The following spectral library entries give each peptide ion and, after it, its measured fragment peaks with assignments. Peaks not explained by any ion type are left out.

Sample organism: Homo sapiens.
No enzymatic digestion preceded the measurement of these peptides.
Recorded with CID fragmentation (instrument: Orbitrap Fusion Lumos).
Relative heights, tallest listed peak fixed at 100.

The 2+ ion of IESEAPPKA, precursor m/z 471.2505
215.139 / 22 a2
226.154 / 3 int PK
243.134 / 43 b2
323.207 / 9 int PPK
412.255 / 59 y4
483.293 / 13 y5
512.234 / 13 b5-H2O
530.246 / 17 b5
612.340 / 3 y6
681.357 / 5 y7-H2O
699.367 / 100 y7
828.409 / 4 y8
Confidence in the match: very high, 99%

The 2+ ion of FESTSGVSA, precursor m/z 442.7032
177.087 / 53 y2
333.177 / 9 y4
420.210 / 10 y5
690.310 / 6 b7-H2O
708.320 / 100 b7
795.349 / 20 b8
Confidence in the match: very high, 99%

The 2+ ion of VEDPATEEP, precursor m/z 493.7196
227.103 / 13 y2-H2O
229.118 / 1 b2
245.113 / 5 y2
344.145 / 12 b3
356.145 / 3 y3-H2O
374.155 / 7 y3
475.204 / 11 y4
512.235 / 11 b5
613.283 / 14 b6
625.286 / 2 y6-H2O
643.294 / 13 y6
724.315 / 1 b7-H2O
742.326 / 25 b7
853.361 / 6 b8-H2O
871.368 / 100 b8
Confidence in the match: very high, 99%

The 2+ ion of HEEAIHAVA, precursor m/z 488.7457
249.098 / 2 b2-H2O
267.109 / 3 b2
359.169 / 32 b6++
394.688 / 100 b7++
397.219 / 4 y4
444.221 / 68 b8++
580.273 / 5 b5
710.388 / 5 y7
717.333 / 6 b6
788.371 / 4 b7
839.429 / 1 y8
Confidence in the match: very high, 99%